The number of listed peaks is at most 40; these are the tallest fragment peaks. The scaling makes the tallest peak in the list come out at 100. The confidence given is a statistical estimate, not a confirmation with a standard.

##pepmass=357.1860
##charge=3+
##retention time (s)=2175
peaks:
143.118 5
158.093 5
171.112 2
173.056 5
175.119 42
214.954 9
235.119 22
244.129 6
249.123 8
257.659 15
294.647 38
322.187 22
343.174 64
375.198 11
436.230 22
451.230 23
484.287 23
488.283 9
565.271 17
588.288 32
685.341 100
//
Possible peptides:
#1 IDGVPHEFR [0.99]
PTMs: none
Elemental formula: C48H72N14O14
Calculated monoisotopic mass: 1068.5352 Da
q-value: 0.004
Observed mass: 1068.536 Da
Residues the ladder does not order: I1-V4
Annotated peaks:
y1-NH3 158.093
DG internal 173.056
y1 175.119
PH internal 235.119
y4++ 294.647
y2 322.187
y5++ 343.174
y3 451.230
y4 588.288
y5 685.341

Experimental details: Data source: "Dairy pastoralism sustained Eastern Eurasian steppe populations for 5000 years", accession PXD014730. The protease here was trypsin. The instrument in this experiment was Q Exactive.